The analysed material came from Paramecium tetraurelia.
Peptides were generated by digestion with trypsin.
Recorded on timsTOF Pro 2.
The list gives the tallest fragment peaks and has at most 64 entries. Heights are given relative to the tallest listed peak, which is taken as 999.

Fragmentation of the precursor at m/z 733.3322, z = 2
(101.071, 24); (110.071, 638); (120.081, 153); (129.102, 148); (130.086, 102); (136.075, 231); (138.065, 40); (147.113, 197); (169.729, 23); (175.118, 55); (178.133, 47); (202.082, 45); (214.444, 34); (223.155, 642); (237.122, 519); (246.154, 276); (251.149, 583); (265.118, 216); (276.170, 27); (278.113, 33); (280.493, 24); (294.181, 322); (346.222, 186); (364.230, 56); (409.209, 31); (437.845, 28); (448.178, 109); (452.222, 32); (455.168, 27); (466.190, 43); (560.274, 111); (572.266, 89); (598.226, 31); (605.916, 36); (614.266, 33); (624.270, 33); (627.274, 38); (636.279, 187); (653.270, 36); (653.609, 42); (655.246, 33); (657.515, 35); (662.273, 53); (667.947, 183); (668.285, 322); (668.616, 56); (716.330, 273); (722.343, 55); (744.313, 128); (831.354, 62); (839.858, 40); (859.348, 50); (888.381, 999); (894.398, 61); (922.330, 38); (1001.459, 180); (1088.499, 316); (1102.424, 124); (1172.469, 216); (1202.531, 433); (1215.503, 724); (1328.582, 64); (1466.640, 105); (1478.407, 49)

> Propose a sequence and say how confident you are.
#1 HLLNEDGDYDFK (very strong)

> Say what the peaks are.
| m/z | ion |
|---|---|
| 110.071 | immonium H |
| 120.081 | immonium F |
| 129.102 | y1-H2O+ |
| 130.086 | y1-NH3+ |
| 136.075 | immonium Y |
| 147.113 | y1+ |
| 223.155 | a2+ |
| 251.149 | b2+ |
| 276.170 | y2-H2O+ |
| 294.181 | y2+ |
| 346.222 | b3-H2O+ |
| 364.230 | b3+ |
| 409.209 | y3+ |
| 572.266 | y4+ |
| 722.343 | b6+ |
| 744.313 | y6+ |
| 859.348 | y7+ |
| 894.398 | b8+ |
| 1102.424 | y9+ |
| 1172.469 | b10+ |
| 1215.503 | y10+ |
| 1328.582 | y11+ |